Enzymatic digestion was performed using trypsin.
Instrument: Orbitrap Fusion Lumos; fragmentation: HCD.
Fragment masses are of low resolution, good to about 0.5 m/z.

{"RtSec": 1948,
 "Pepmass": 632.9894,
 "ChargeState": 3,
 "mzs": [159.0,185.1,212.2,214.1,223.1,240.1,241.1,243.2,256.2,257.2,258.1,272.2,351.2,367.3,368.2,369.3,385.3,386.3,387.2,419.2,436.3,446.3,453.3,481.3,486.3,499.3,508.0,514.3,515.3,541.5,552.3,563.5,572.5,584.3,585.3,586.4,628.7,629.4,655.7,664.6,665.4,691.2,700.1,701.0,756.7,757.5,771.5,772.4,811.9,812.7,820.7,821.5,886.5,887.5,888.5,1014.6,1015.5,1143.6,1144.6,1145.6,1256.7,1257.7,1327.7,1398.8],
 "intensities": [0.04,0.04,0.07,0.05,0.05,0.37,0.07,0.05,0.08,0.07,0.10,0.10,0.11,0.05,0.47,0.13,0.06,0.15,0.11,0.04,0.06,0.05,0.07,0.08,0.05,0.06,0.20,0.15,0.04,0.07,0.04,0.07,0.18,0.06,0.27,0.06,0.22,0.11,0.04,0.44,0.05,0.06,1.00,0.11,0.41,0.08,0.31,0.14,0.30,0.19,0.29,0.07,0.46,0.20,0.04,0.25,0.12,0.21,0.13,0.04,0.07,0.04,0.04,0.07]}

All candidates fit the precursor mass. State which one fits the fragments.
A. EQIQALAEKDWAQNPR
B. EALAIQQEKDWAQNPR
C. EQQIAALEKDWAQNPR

EQQIAALEKDWAQNPR, choice C. The b and y ion matches total 19 for A, 15 for B and 21 for C.

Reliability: 99%
Peak assignments: 159.0 is immonium W, 240.1 is b2-H2O, 258.1 is b2, 272.2 is y2, 368.2 is b3-H2O or y3-H2O, 386.3 is y3, 481.3 is b4-H2O, 499.3 is b4, 508.0 is y8^2, 514.3 is y4, 515.3 is y4 M+1, 552.3 is b5-H2O, 572.5 is y9^2, 585.3 is y5, 586.4 is y5 M+1, 628.7 is y10^2, 664.6 is y11^2, 700.1 is y12^2, 756.7 is y13^2 or b13^2, 771.5 is y6, 772.4 is y6 M+1, 820.7 is y14^2, 886.5 is y7, 887.5 is y7 M+1, 1014.6 is y8, 1015.5 is y8 M+1, 1143.6 is y9, 1144.6 is y9 M+1, 1256.7 is y10, 1257.7 is y10 M+1, 1327.7 is y11, 1398.8 is y12